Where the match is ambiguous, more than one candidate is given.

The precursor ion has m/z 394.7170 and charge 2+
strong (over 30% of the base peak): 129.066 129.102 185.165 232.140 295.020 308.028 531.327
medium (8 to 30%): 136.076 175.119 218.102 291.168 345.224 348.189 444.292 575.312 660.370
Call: GAESVLGR (almost certain)
PTMs: none; Calculated mass: 787.4188 Da; Precursor mass error: +0.8 ppm; Precursor neutral mass: 787.419 Da; Residues the ladder does not order: G1-A2
Assignments: 175.119 y1 +R, 232.140 y2 +G, 345.224 y3 +L, 444.292 y4 +V, 531.327 y5 +S, 660.370 y6 +E, 129.066 b2 +GA

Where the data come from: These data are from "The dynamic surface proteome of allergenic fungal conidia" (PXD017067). Sample details: material: resting conidia. Enzyme: trypsin. Spectra from Q Exactive.